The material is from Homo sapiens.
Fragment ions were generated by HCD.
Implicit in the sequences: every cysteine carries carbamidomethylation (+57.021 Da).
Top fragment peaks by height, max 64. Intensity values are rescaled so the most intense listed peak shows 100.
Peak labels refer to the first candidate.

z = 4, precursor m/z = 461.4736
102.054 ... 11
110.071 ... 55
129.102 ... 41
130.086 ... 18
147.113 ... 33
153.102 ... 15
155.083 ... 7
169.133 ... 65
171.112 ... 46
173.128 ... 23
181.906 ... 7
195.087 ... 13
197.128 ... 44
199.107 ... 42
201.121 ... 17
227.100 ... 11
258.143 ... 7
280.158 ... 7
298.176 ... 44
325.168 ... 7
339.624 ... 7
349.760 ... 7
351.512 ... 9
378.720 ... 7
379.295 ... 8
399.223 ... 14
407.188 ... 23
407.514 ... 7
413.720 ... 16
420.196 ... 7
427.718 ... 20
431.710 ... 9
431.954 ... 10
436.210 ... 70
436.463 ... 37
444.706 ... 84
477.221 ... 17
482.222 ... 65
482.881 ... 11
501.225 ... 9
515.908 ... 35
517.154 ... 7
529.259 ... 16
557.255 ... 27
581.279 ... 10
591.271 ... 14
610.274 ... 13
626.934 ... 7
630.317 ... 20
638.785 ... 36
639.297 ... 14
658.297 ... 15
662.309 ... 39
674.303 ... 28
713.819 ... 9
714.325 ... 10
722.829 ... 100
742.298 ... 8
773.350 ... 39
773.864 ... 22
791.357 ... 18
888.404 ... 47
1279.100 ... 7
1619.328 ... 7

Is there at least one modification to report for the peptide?
No modifications to list.

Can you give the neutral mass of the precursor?
1841.865 Da. Working: subtract the proton mass 1.00728 from the m/z, then multiply by 4.

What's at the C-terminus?
K = lysine.

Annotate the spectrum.
147.113 y1 +K, 591.271 y5, 662.309 y6 +A, 791.357 y7 +E, 888.404 y8 +P, 444.706 y8 2+, 610.274 y11 2+ +HGH, 407.188 y11 3+, 638.785 y12 2+ +G, 674.303 y13 2+ +A, 722.829 y14 2+ +P, 482.222 y14 3+, 773.350 y15 2+ +T, 515.908 y15 3+, 581.279 y17 3+ +PV, 436.210 y17 4+, 199.107 b2 +TP, 298.176 b3 +V, 399.223 b4 +T, 351.512 b11 3+, 129.102 y1-H2O, 130.086 y1-NH3, 258.143 y2-H2O, 713.819 y14-H2O 2+, 714.325 y14-NH3 2+, 171.112 a2, 169.133 internal PV-CO, 173.128 internal VT-CO, 195.087 internal GH, 197.128 internal PV, 201.121 internal VT, 227.100 internal PE, 420.196 internal PAGHG, 557.255 internal PAGHGH, 102.054 imm(E), 110.071 imm(H), 436.463 y17 4+ isotope

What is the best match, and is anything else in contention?
TPVTPAGHGHPEANSNEK (prob. 99%)